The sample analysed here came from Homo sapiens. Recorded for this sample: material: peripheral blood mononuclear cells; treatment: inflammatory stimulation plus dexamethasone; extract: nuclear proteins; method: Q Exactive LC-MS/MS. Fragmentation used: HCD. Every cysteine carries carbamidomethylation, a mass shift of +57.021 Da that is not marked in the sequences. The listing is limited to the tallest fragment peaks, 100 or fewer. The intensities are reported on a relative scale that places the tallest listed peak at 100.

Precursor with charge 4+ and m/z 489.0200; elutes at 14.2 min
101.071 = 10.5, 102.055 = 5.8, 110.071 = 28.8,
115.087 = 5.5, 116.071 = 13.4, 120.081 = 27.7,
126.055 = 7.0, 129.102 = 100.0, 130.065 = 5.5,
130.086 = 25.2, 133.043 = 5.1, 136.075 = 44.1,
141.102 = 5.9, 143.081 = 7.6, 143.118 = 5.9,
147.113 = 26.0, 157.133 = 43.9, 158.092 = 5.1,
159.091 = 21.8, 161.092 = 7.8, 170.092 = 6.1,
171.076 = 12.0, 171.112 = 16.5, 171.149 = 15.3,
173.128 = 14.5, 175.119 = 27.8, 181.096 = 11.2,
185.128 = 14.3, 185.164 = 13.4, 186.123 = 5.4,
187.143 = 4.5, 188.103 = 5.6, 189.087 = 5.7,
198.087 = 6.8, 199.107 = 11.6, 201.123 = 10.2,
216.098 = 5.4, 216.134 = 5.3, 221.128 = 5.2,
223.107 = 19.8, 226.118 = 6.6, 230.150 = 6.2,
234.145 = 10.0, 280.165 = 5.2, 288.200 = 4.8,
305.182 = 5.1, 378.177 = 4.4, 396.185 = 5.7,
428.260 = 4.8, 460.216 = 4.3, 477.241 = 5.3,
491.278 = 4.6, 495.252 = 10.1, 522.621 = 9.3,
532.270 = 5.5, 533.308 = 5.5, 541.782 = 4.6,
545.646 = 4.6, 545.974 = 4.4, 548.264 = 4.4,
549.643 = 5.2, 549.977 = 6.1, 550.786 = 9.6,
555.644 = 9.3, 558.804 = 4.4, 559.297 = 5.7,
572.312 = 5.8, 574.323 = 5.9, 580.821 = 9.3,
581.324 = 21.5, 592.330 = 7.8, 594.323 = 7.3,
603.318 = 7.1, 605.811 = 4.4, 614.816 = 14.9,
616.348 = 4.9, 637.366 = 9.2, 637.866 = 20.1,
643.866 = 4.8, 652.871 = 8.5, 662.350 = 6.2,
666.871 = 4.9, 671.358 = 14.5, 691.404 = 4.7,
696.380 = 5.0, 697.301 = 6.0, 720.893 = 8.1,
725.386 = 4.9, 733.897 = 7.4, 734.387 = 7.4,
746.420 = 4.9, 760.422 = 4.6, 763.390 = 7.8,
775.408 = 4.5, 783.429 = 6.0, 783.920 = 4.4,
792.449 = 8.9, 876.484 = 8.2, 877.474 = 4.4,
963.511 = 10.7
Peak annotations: y1 +K at 147.113, y2 +S at 234.145, y3 +A at 305.182, y5 +NE at 548.264, y7 +SK at 763.390, y8 +L at 876.484, y9 +S at 963.511, y10^2+ +H at 550.786, y12^2+ +GA at 614.816, y13^2+ +L at 671.358, y14^2+ +V at 720.893, b2 +QS at 216.098, y1-H2O at 129.102, y1-NH3 at 130.086, y2-H2O at 216.134, y10-H2O^2+ at 541.782, y12-H2O^2+ at 605.811, y13-H2O^2+ at 662.350, b2-H2O at 198.087, b4-H2O at 396.185, b5-H2O at 495.252, b6-H2O at 594.323, a1 at 101.071, a2 at 188.103, immonium E at 102.055, immonium H at 110.071
First choice: QSPTVVLGAHSLSKNEASK
Probability: 90%
Alternative assignments: none
Formula: C83H141N25O29; Calculated monoisotopic mass: 1952.0327 Da; Error: +9.3 ppm; Intensity explained: 34%; Bond coverage: 12 of 18; Source protein: Granzyme K (GZMK, P49863); Location: 76-94; Protein's organism: Homo sapiens; Residues the ladder does not order: Q1-S2, P3-V5, G8-A9, S13-K14, N15-E16